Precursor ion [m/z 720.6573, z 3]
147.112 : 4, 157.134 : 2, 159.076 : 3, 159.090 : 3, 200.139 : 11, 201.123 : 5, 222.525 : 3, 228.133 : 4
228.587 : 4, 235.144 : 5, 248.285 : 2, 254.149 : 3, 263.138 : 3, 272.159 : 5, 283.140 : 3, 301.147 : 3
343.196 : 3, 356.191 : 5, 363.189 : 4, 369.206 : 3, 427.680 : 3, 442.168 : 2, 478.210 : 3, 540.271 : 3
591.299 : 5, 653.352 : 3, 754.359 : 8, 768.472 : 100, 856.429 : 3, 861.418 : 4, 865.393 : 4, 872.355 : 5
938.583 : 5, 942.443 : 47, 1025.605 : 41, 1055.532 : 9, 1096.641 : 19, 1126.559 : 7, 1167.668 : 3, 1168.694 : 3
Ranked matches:
1. NLQMNDSC(cam)AAISTYLN(deam)SEK (confidence 0.98)
Modifications: carbamidomethylation on C8 and deamidation on N16 | Chemical formula: C88H142N24O35S2 | Calculated mass: 2158.9511 Da | Precursor error: -0.5 ppm | Intensity explained: 33% | Cleavages seen: 10 of 18 | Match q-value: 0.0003 | Taxon: Caenorhabditis elegans | Neutral mass: 2158.950 Da
Fragment ions:
- 942.443: y8
- 200.139: a2
- 1055.532: y9
- 754.359: y6
- 1126.559: y10
- 591.299: y5
- 356.191: b3
- 272.159: internal-AIS
- 363.189: y3
- 147.112: y1
- 228.133: b2
- 478.210: y4
- 343.196: internal-AAIS
- 254.149: internal-AIS-H2O

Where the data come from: The sample under study is from Caenorhabditis elegans. RNA pulldown study to find proteins that read 5-methylcytosine (m5C) and its oxidised derivatives (hm5C, hm5Cm, f5C) in C. elegans. Biotinylated RNA baits carrying modified cytosines in single-strand, double-strand and loop contexts were incubated with whole-worm lysates from gravid adults, with beads-only and unmodified-C baits as controls, in biological triplicate. Whole-worm lysate pulldown with biotinylated modified RNA baits; TCEP reduction, iodoacetamide alkylation, Lys-C/trypsin digestion, C18 desalting; nano RP-LC (50 cm EASY-Spray C18, 4 h gradient) on Q Exactive, DDA top-15 HCD; MaxQuant, iBAQ. Sample conditions: material: whole worm lysate, RNA bait pulldown; time: gravid adult; medium: NGM plates with E. coli HB101. Proteolysis was carried out with trypsin. Mass spectrometer used: Q Exactive. Charge deconvolution was applied to those fragments whose charge was readable.